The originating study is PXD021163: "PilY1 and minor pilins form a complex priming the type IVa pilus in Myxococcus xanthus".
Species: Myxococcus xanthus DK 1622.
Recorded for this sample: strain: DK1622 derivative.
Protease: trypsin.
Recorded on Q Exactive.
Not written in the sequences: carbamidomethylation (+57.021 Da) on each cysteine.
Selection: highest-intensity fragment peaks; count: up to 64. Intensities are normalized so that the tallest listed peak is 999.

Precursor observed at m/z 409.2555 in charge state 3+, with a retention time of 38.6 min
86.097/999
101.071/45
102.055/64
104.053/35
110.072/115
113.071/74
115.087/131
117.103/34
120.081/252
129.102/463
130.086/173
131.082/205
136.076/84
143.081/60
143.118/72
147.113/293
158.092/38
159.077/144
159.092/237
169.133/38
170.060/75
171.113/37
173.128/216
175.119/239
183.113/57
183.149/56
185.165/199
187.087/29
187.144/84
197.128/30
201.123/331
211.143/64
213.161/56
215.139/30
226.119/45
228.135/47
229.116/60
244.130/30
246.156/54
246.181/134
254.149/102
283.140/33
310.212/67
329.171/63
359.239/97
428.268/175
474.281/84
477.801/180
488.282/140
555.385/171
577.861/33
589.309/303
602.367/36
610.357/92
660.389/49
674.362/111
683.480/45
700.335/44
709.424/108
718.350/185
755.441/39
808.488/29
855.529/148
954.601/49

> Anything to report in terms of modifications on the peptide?
Modifications to report: none.

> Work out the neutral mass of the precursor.
Neutral mass = 3 × (m/z − 1.00728) = 1224.745 Da.

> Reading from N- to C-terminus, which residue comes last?
Lysine, written K.

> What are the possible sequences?
ASLVGDKPLVVK
Estimated confidence: 99%

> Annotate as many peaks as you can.
y1 = 147.113; y2 = 246.181; y3^2+ = 173.128; y5 = 555.385; y6 = 683.480; y8 = 855.529; y8^2+ = 428.268; y9 = 954.601; y9^2+ = 477.801; y11^2+ = 577.861; b2 = 159.077; y1-H2O = 129.102; y1-NH3 = 130.086; b3-H2O = 254.149; a2 = 131.082; int(PLV) = 310.212; imm L/I = 86.097

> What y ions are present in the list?
y1, y2, y3, y5, y6, y8, y9 and y11.

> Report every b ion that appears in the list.
b2.

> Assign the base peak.
The annotation at m/z 86.097 is imm L/I, which stands for the immonium ion of leucine or isoleucine.